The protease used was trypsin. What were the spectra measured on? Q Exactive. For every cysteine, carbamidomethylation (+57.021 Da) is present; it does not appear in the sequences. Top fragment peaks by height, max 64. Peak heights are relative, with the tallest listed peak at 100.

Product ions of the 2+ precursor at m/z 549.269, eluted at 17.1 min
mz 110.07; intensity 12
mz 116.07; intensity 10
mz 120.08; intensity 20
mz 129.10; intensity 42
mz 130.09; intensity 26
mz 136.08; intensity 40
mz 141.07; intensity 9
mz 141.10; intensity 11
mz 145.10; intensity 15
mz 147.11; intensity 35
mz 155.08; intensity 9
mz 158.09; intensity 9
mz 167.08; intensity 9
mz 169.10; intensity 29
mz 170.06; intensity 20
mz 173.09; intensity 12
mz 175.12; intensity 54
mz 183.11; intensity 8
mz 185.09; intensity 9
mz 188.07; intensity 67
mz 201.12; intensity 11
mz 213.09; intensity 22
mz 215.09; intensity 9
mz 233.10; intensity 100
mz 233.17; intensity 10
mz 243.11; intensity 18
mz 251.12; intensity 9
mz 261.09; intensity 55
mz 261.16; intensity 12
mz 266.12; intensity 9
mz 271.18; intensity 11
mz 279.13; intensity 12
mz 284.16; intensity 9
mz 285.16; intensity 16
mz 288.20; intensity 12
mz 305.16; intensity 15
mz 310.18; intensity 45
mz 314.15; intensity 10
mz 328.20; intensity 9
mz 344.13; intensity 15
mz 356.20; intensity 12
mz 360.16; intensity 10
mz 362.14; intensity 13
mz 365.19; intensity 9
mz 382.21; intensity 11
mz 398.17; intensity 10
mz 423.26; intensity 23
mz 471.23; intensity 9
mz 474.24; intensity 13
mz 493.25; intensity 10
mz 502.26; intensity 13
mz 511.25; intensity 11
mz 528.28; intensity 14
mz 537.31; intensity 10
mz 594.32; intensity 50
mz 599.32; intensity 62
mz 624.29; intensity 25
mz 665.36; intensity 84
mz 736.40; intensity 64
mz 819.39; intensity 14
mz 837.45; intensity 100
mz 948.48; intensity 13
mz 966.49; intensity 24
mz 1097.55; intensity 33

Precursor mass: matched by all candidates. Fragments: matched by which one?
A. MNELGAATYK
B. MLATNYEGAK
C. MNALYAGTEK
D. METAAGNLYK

D fits best. Matched ions (b and y): 3 for A, 2 for B, 2 for C and 11 for D.

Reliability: 99%
Assigned peaks:
- 147.11: y(1)
- 310.18: y(2)
- 423.26: y(3)
- 537.31: y(4)
- 594.32: y(5)
- 665.36: y(6)
- 736.40: y(7)
- 837.45: y(8)
- 966.49: y(9)
- 261.09: b(2)
- 362.14: b(3)
- 129.10: y(1)-H2O
- 130.09: y(1)-NH3
- 948.48: y(9)-H2O
- 344.13: b(3)-H2O
- 233.10: a(2)
- 145.10: int(TA-CO)
- 155.08: int(TA-H2O)
- 173.09: int(TA)
- 243.11: int(AGN)
- 285.16: int(GNL)
- 314.15: int(AAGN)
- 356.20: int(AGNL)
- 136.08: Y immonium